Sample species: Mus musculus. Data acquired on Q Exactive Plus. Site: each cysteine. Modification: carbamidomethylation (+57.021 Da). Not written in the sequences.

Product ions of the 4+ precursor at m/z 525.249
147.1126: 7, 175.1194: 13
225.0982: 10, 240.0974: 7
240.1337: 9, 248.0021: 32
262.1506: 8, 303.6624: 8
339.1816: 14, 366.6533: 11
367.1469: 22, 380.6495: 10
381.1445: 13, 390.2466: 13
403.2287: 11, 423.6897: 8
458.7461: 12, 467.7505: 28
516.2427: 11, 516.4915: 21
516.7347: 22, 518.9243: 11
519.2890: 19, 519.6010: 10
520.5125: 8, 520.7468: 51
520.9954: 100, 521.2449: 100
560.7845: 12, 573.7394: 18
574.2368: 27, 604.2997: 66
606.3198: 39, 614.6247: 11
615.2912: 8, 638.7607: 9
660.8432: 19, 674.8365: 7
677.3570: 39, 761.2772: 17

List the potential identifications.
QQCHSHISADEKASEKSR
Confidence: 99%

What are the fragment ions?
521.24 is p-NH3⁴⁺ 13C | 521.00 is p-NH3⁴⁺ | 604.30 is y11²⁺ | 520.75 is p-H2O⁴⁺ | 677.36 is y6 | 606.32 is y5 | 467.75 is y8²⁺ | 574.24 is b10-NH3²⁺ | 519.29 is y4 | 660.84 is y12²⁺ | 573.74 is b10-H2O²⁺ | 761.28 is b6-NH3 | 339.18 is y6²⁺ | 381.14 is b6-NH3²⁺ | 390.25 is y3 | 175.12 is y1 | 560.78 is y10²⁺ | 458.75 is y8-H2O²⁺ | 403.23 is y7²⁺ | 614.62 is y16³⁺ | 225.10 is int(HS) | 380.65 is b6-H2O²⁺ | 638.76 is b11-NH3²⁺ | 262.15 is y2 | 303.66 is y5²⁺ | 240.10 is b2-NH3

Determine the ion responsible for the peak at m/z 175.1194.
m/z 175.1194, ion y1, the last residue (R), charge 1+.

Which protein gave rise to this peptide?
MAX gene-associated protein (Mga, A2AWL7), residues 2318 to 2335.